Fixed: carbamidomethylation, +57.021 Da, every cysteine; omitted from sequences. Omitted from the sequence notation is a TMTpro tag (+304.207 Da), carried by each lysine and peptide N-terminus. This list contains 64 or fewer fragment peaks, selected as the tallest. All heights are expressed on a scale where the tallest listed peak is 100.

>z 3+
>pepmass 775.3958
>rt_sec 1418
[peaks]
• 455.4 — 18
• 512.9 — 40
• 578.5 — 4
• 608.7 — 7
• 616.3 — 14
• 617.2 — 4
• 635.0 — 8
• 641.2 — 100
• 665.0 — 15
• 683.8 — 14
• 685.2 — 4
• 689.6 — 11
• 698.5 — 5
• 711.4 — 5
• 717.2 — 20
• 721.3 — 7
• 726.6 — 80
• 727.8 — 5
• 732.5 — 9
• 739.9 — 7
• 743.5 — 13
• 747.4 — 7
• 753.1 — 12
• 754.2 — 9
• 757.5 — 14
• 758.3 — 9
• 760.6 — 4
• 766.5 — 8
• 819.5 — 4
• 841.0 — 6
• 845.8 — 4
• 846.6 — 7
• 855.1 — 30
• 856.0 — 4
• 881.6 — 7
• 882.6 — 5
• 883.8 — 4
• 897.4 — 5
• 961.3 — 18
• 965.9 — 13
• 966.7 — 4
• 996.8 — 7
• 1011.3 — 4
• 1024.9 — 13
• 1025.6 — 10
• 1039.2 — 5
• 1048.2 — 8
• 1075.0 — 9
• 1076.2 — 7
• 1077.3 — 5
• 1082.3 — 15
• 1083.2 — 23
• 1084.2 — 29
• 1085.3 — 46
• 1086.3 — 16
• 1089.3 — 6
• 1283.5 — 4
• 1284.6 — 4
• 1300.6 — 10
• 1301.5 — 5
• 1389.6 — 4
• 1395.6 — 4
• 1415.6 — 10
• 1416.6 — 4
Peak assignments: 616.3 y6, 1085.3 y11, 1300.6 y13, 1415.6 y14, 455.4 b3^2, 512.9 b4^2, 1395.6 b7, 698.5 b7^2, 819.5 b10^2, 855.1 b11^2, 961.3 b13^2, 641.2 b13^3, 665.0 b14^3, 1024.9 b15^2, 683.8 b15^3, 1089.3 b16^2, 726.6 b16^3, 1283.5 y13-17, 766.5 a2, 881.6 a3, 617.2 y6 13C, 1086.3 y11 13C, 1284.6 y13-17 13C, 1301.5 y13 13C, 1416.6 y14 13C
Best match: KGDDQSRQGGAPDAGQE (0.99)
PTMs: only the fixed ones
Elemental formula: C82[13C]14H156N26[15N]4O36
Precursor error: +0.3 ppm
Cleavages seen: 10 of 16
Species: Homo sapiens
Order taken from the database: K1-D3, Q5-S6, Q8-G10, P12-D13

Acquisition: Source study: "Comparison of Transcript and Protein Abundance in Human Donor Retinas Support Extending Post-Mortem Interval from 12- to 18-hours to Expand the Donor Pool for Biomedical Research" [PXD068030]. Species sampled: Homo sapiens. The sample: material: retina (macular punch inferior to fovea); mixed in multiplex: post-mortem interval 12 h and 18 h, 7 donors; fraction: high pH fraction 21% acetonitrile. Cleavage enzyme: trypsin. Instrument used: Orbitrap Eclipse. Fragmentation used: CID. Fragments were measured at unit resolution, so match them within 0.5 m/z.